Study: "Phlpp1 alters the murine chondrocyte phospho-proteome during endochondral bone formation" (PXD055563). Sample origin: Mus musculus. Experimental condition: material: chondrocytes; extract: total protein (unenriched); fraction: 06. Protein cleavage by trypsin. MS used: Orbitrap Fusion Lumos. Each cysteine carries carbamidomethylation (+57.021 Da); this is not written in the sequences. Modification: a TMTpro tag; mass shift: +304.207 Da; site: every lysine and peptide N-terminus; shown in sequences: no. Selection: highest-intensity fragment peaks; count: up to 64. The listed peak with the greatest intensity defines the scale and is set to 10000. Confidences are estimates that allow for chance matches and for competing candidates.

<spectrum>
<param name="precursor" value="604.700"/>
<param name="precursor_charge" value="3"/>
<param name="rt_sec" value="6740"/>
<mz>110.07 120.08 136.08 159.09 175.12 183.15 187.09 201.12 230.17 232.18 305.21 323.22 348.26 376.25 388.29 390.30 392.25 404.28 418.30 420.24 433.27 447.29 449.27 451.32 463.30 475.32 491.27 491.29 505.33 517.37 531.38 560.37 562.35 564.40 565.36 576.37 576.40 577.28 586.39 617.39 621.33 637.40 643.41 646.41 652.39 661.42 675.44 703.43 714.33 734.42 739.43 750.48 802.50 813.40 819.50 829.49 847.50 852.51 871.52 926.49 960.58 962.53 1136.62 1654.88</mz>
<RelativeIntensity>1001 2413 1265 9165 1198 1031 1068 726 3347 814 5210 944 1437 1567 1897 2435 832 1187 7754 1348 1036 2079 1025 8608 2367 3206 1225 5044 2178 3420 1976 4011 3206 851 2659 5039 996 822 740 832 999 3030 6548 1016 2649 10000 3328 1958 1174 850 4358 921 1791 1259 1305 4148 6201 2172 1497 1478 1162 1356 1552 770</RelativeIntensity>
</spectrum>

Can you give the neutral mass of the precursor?
1811.078 Da, the result of (m/z minus 1.00728) times 3.

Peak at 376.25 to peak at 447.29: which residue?
They sit 71.04 apart, and that matches alanine (A) (residue mass 71.04).

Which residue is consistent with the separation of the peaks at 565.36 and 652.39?
They sit 87.03 apart, and that matches serine (S) (residue mass 87.03).

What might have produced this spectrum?
1. AALTWILSSNK (prob. 99%)

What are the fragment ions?
mz,ion
159.09,immonium W
201.12,int(LS)
305.21,tag ion
348.26,a1
376.25,b1
447.29,b2
451.32,y1
560.37,b3
565.36,y2
643.41,b4-18
652.39,y3
661.42,b4
739.43,y4
819.50,a5
829.49,b5-18
847.50,b5
852.51,y5
960.58,b6

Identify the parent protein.
LEM domain-containing protein 2 (Lemd2, Q6DVA0), residues 330 to 340.